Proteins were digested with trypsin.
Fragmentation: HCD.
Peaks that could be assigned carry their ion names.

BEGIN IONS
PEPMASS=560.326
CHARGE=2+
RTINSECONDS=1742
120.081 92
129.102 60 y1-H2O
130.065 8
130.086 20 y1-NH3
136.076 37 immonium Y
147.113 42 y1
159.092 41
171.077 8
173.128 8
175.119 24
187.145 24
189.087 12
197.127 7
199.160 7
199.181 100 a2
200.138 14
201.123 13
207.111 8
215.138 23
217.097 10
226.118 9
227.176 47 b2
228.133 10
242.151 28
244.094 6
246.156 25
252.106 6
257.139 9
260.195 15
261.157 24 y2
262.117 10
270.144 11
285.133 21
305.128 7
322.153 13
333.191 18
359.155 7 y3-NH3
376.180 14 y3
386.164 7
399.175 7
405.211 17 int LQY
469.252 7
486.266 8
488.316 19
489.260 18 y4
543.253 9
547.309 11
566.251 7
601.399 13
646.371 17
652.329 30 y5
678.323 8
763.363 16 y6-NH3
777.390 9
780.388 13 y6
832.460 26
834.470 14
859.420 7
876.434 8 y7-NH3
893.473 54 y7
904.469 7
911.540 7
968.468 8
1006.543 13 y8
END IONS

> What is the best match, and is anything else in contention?
- IILQYIDNK [very high]

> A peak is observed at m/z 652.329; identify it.
At m/z 652.329 the ion is y5, which denotes the last 5 residues (YIDNK), charge 1+.

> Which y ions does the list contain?
y1, y2, y3, y4, y5, y6, y7 and y8.

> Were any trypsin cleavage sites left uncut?
Missed sites: 0.

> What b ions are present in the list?
b2.